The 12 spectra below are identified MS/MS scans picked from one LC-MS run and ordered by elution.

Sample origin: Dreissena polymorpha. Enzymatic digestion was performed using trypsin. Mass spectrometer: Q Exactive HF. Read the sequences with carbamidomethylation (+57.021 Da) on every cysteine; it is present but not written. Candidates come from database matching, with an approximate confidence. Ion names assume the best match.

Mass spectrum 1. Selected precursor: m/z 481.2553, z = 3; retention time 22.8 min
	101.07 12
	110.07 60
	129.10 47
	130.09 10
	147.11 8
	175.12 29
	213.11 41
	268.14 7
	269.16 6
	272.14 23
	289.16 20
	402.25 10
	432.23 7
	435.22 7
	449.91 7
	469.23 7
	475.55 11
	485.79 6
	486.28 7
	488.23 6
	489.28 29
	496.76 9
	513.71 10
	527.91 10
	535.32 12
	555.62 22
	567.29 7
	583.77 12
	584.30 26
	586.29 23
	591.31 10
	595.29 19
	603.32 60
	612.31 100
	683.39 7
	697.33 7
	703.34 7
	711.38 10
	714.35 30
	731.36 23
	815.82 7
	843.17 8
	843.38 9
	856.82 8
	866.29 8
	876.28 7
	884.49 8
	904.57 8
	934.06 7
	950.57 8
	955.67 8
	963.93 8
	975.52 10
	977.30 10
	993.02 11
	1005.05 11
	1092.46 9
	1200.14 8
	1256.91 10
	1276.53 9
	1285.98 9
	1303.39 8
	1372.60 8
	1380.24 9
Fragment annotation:
175.12	y1 +R
289.16	y2 +N
402.25	y3 +I
489.28	y4 +S
603.32	y5 +N
612.31	b5
711.38	b6 +V
272.14	y2-NH3
586.29	y5-NH3
714.35	y6-NH3
268.14	b2-NH3
595.29	b5-NH3
101.07	a1
683.39	a6
Best match: QRTPEVQNSINR
ID confidence: 99%
Monoisotopic mass: 1440.7433 Da
Precursor error: +0.5 ppm
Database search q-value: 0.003
Observed mass: 1440.744 Da
Order taken from the database: Q1-E5

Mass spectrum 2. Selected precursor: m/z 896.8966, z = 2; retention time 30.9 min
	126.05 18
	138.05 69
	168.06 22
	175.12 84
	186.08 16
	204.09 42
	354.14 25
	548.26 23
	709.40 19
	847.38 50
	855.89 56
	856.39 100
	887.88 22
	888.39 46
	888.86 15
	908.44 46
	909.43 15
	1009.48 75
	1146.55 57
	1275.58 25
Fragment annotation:
175.12	y1 +R
548.26	y4 +NCV
908.44	y7 +NFV
1009.48	y8 +T
1146.55	y9 +H
1275.58	y10 +E
354.14	b3-NH3
887.88	precursor-H2O^2
888.39	precursor-NH3^2
Best match: QQNM(ox)EHTNFVNCVR
ID confidence: 90%
Monoisotopic mass: 1791.7781 Da
Precursor error: +0.3 ppm
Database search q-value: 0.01
Protein's organism: Dreissena polymorpha
Observed mass: 1791.779 Da
Order taken from the database: Q1-M4, N8-V10, N11-V13

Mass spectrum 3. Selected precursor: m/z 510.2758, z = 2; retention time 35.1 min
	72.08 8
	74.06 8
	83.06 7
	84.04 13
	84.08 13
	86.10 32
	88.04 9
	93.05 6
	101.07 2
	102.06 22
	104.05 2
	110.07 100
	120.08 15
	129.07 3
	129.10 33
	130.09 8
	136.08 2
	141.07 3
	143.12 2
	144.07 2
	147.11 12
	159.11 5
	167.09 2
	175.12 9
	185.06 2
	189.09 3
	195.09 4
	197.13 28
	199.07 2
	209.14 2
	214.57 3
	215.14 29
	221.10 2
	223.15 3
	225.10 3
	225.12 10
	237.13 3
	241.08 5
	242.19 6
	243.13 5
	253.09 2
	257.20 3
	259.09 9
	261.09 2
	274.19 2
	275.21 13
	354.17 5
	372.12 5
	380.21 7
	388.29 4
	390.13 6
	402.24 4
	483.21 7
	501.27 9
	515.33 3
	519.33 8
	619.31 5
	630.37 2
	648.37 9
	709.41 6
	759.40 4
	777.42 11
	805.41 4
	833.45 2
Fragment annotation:
147.11	y1 +K
275.21	y2 +K
388.29	y3 +L
519.33	y4 +M
648.37	y5 +E
777.42	y6 +E
243.13	b2 +EL
129.10	y1-H2O
130.09	y1-NH3
257.20	y2-H2O
630.37	y5-H2O
759.40	y6-H2O
380.21	y6-H2O^2
225.12	b2-H2O
354.17	b3-H2O
483.21	b4-H2O
102.06	a1
215.14	a2
501.27	precursor-H2O^2
372.12	int(EEM-H2O)
390.13	int(EEM)
84.04	imm. E-H2O
84.08	imm. K-NH3
86.10	imm. L/I
104.05	imm. M
Best match: ELEEMLKK
ID confidence: 99%
Monoisotopic mass: 1018.5369 Da
Precursor error: +0.2 ppm
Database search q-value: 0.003
Protein's organism: Dreissena polymorpha
Observed mass: 1018.537 Da
Order taken from the database: E1-L2

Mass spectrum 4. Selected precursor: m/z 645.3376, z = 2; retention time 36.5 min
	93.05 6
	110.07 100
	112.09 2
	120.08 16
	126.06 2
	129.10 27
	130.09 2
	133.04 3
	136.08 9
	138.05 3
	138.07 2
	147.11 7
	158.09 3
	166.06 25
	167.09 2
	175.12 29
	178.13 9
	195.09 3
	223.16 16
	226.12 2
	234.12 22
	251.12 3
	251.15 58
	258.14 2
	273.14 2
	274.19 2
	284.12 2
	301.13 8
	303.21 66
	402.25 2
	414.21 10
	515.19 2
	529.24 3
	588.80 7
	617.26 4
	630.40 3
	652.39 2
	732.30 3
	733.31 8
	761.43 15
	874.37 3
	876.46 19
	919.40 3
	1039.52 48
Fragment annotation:
175.12	y1 +R
303.21	y2 +K
630.40	y5 +VID
761.43	y6 +M
876.46	y7 +D
1039.52	y8 +Y
588.80	y9^2 +H
251.15	b2 +LH
414.21	b3 +Y
529.24	b4 +D
158.09	y1-NH3
223.16	a2
273.14	int(HY-CO)
301.13	int(HY)
110.07	imm. H
112.09	imm. R-NH3
136.08	imm. Y
Best match: LHYDMVIDKR
ID confidence: 99%
Monoisotopic mass: 1288.6598 Da
Precursor error: +0.7 ppm
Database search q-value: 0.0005
Protein's organism: Dreissena polymorpha
Observed mass: 1288.661 Da
Order taken from the database: V6-D8

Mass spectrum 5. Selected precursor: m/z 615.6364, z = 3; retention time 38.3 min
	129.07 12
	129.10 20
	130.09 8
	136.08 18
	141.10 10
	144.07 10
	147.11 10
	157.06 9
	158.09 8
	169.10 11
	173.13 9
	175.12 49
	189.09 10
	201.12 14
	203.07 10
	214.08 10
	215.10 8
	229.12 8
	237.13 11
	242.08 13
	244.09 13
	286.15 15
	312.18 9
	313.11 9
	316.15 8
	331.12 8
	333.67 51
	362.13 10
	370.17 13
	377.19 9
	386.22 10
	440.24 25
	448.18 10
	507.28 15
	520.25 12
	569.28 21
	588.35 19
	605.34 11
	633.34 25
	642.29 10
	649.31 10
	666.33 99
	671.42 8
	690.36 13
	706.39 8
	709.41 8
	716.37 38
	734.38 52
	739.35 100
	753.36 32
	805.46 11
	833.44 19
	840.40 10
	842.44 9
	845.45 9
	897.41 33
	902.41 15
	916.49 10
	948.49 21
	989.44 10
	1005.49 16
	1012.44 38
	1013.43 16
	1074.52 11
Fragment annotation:
175.12	y1 +R
312.18	y2 +H
440.24	y3 +Q
569.28	y4 +E
666.33	y5 +P
333.67	y5^2
753.36	y6 +S
377.19	y6^2
840.40	y7 +S
897.41	y8 +G
1012.44	y9 +D
286.15	b2 +ER
520.25	b4 +FS
633.34	b5 +L
734.38	b6 +T
833.44	b7 +V
948.49	b8 +D
1005.49	b9 +G
158.09	y1-NH3
649.31	y5-NH3
716.37	b6-H2O
1074.52	b10-H2O
605.34	a5
706.39	a6
805.46	a7
173.13	int(SL-CO)
201.12	int(SL)
215.10	int(VD)
316.15	int(TVD)
Best match: ERFSLTVDGSSPEQHR
ID confidence: 99%
Monoisotopic mass: 1843.8813 Da
Precursor error: +3.3 ppm
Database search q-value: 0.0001
Protein's organism: Dreissena polymorpha
Observed mass: 1843.887 Da
Order taken from the database: E1-R2, F3-S4

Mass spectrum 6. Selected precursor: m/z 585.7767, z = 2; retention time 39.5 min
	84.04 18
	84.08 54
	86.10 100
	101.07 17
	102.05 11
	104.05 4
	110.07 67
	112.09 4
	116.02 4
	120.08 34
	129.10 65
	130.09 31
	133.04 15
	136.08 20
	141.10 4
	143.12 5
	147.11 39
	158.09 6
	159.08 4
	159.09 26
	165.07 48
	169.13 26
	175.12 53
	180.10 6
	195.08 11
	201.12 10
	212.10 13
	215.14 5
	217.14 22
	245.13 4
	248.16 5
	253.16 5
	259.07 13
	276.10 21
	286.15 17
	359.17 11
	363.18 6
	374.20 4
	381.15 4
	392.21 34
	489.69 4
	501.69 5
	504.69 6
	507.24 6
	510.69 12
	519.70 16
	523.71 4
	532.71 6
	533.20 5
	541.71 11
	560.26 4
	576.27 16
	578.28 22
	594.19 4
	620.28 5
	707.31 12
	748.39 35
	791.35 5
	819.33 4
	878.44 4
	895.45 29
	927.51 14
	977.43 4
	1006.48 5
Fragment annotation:
147.11	y1 +K
248.16	y2 +T
392.21	y4 +SG
507.24	y5 +D
578.28	y6 +A
748.39	y8 +GL
895.45	y9 +F
276.10	b2 +M(ox)Q
129.10	y1-H2O
130.09	y1-NH3
374.20	y4-H2O
560.26	y6-H2O
1006.48	y10-NH3
212.10	b2-CH4SO
259.07	b2-NH3
359.17	b3-CH4SO
84.04	imm. Q-NH3
84.08	imm. K-NH3
86.10	imm. L/I
101.07	imm. Q
104.05	imm. M
120.08	imm. F
Best match: M(ox)QFGLADSGTK
ID confidence: 99%
Monoisotopic mass: 1169.5387 Da
Precursor error: +0.1 ppm
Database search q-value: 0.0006
Protein's organism: Dreissena polymorpha
Observed mass: 1169.539 Da
Order taken from the database: M1-Q2, G4-L5, S8-G9

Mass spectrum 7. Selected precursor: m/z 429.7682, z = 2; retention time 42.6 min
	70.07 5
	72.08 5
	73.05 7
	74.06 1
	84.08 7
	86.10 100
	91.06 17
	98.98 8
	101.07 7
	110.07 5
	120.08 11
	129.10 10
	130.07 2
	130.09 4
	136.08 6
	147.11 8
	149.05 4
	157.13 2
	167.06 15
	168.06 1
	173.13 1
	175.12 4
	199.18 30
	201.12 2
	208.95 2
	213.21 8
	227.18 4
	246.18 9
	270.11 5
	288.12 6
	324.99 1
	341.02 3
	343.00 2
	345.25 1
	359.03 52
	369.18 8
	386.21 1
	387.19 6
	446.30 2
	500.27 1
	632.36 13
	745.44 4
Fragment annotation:
147.11	y1 +K
246.18	y2 +V
345.25	y3 +V
446.30	y4 +T
632.36	y6 +GE
745.44	y7 +L
227.18	b2 +LL
129.10	y1-H2O
130.09	y1-NH3
199.18	a2
173.13	int(TV-CO)
201.12	int(TV)
270.11	int(GET-H2O)
288.12	int(GET)
387.19	int(GETV)
72.08	imm. V
74.06	imm. T
84.08	imm. K-NH3
86.10	imm. L/I
Best match: LLGETVVK
ID confidence: 99%
Monoisotopic mass: 857.5222 Da
Precursor error: -0.4 ppm
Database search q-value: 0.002
Protein's organism: Dreissena polymorpha
Observed mass: 857.522 Da
Order taken from the database: G3-E4

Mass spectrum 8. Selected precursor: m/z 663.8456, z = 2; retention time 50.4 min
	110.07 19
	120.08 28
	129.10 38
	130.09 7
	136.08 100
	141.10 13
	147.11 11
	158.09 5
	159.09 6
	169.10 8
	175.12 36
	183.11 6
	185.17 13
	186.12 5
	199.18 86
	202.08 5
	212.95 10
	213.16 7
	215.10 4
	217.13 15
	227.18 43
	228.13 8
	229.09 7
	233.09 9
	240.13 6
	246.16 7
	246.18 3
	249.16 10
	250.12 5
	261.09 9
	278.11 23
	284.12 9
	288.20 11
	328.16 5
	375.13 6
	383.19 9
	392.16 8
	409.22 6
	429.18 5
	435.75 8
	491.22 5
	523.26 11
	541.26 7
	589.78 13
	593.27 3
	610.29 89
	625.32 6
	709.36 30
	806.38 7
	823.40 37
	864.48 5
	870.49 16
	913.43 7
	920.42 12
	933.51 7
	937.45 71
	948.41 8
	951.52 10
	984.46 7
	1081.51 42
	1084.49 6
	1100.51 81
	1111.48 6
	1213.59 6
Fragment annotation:
175.12	y1 +R
246.16	y2 +A
409.22	y3 +Y
523.26	y4 +N
610.29	y5 +S
709.36	y6 +V
823.40	y7 +N
937.45	y8 +N
1100.51	y9 +Y
1213.59	y10 +L
227.18	b2 +LL
158.09	y1-NH3
593.27	y5-NH3
806.38	y7-NH3
920.42	y8-NH3
199.18	a2
202.08	int(SN)
229.09	int(NN)
250.12	int(YN-CO)
278.11	int(YN)
328.16	int(NNV)
392.16	int(YNN)
491.22	int(YNNV)
136.08	imm. Y
Best match: LLYNNVSNYAR
ID confidence: 99%
Monoisotopic mass: 1325.6728 Da
Precursor error: +2.9 ppm
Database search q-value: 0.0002
Protein's organism: Dreissena polymorpha
Observed mass: 1325.677 Da
Order taken from the database: none

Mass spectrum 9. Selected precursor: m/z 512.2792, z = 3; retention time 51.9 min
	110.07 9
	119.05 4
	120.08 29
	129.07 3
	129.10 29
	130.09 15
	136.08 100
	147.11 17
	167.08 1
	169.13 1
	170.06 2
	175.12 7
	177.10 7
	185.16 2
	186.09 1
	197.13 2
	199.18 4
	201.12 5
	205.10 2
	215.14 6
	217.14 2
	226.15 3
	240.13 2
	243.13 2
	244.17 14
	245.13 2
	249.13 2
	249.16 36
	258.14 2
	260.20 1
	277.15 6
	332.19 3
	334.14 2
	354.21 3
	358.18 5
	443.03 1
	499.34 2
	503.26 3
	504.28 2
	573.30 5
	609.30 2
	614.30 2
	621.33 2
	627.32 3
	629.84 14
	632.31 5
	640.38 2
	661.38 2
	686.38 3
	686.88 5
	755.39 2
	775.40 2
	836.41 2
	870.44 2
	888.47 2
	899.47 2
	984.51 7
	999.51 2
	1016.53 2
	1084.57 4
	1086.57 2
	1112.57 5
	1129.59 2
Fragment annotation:
147.11	y1 +K
332.19	y3 +GQ
504.28	y5 +TA
775.40	y7 +RD
573.30	y10^2 +EQI
629.84	y11^2 +L
686.38	y12^2 +L
277.15	b2 +YL
129.10	y1-H2O
130.09	y1-NH3
258.14	y2-NH3
999.51	y9-NH3
621.33	y11-NH3^2
249.16	a2
129.07	int(AG)
186.09	int(GQ)
215.14	int(LE-CO)
243.13	int(LE)
136.08	imm. Y
Best match: YLLEQIRDTAGQK
ID confidence: 99%
Monoisotopic mass: 1533.8151 Da
Precursor error: +0.4 ppm
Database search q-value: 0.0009
Protein's organism: Dreissena polymorpha
Observed mass: 1533.816 Da
Order taken from the database: E4-I6, R7-D8, T9-A10, G11-Q12

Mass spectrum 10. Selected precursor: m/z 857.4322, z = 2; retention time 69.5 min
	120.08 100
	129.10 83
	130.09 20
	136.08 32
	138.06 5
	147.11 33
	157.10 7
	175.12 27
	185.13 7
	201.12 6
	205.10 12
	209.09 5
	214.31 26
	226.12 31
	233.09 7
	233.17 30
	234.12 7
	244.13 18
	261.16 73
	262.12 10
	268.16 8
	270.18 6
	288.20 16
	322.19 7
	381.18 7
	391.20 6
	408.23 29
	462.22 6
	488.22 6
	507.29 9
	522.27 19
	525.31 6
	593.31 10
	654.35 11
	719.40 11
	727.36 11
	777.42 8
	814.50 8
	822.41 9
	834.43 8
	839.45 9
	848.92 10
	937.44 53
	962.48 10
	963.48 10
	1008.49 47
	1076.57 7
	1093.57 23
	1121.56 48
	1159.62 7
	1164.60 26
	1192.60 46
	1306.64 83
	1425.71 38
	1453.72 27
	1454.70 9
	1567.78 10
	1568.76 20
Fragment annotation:
147.11	y1 +K
522.27	y4 +NFN
593.31	y5 +A
777.42	y7 +AL
261.16	b2 +FL
408.23	b3 +F
822.41	b6 +ERE
937.44	b7 +D
1008.49	b8 +A
1121.56	b9 +L
1192.60	b10 +A
1306.64	b11 +N
1453.72	b12 +F
727.36	b12^2
1567.78	b13 +N
129.10	y1-H2O
130.09	y1-NH3
244.13	y2-NH3
391.20	y3-NH3
233.17	a2
1093.57	a9
1164.60	a10
1425.71	a12
848.92	precursor-NH3^2
185.13	int(AL)
234.12	int(NF-CO)
262.12	int(NF)
120.08	imm. F
Best match: FLFEREDALANFNK
ID confidence: 99%
Monoisotopic mass: 1712.8522 Da
Precursor error: -1.4 ppm
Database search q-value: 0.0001
Protein's organism: Dreissena polymorpha
Observed mass: 1712.850 Da
Order taken from the database: F1-L2, E4-E6

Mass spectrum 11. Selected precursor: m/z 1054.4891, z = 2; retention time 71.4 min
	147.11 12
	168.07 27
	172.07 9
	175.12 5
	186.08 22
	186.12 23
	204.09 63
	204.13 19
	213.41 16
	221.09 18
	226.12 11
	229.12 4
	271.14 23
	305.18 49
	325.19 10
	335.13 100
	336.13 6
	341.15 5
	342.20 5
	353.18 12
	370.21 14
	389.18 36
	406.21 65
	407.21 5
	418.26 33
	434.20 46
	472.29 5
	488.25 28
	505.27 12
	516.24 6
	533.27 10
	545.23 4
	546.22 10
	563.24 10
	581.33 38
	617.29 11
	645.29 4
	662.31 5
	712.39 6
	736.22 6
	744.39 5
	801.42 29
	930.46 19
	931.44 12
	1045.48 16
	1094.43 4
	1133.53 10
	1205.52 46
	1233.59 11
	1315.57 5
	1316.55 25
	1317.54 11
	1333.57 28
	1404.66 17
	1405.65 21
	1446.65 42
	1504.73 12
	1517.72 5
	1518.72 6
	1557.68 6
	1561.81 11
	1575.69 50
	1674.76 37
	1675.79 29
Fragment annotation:
147.11	y1 +K
204.13	y2 +G
305.18	y3 +T
418.26	y4 +L
581.33	y5 +Y
744.39	y6 +Y
801.42	y7 +G
930.46	y8 +E
1045.48	y9 +D
1205.52	y10 +C
1333.57	y11 +Q
1446.65	y12 +L
1575.69	y13 +E
1674.76	y14 +V
221.09	b2 +YG
335.13	b3 +N
434.20	b4 +V
533.27	b5 +V
662.31	b6 +E
186.12	y2-H2O
1315.57	y11-H2O
1316.55	y11-NH3
1557.68	y13-H2O
516.24	b5-NH3
645.29	b6-NH3
406.21	a4
505.27	a5
172.07	int(GN)
229.12	int(VE)
271.14	int(GNV)
342.20	int(VEL)
370.21	int(GNVV)
Best match: YGNVVELQCDEGYYLTGK
ID confidence: 99%
Monoisotopic mass: 2106.9568 Da
Precursor error: +3.2 ppm
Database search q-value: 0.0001
Protein's organism: Dreissena polymorpha
Observed mass: 2106.964 Da
Order taken from the database: Y1-G2

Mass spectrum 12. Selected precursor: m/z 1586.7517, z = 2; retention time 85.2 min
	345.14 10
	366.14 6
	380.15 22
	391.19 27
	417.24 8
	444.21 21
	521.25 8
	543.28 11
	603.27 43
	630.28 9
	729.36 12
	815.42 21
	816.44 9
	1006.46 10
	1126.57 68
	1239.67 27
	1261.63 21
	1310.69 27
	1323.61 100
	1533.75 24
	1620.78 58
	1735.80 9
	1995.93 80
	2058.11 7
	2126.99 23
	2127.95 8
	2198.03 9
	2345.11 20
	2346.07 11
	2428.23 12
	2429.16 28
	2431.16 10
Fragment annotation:
521.25	y4
1006.46	y9
1323.61	y12 +PGY
1533.75	y14 +PI
1620.78	y15 +S
1735.80	y16 +D
1995.93	y18 +PY
2126.99	y19 +M
2198.03	y20 +A
2345.11	y21 +F
630.28	b5
729.36	b6 +V
345.14	int(DTQ)
444.21	int(VDTQ)
Best match: WVDTQVVFAMPYDSPIPGYGNNTVNTMR
ID confidence: 90%
Monoisotopic mass: 3171.4794 Da
Precursor error: +3.0 ppm
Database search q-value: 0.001
Observed mass: 3171.489 Da
Order taken from the database: W1-Q5, P11-Y12, P15-I16, P17-Y19, G20-V24, N25-R28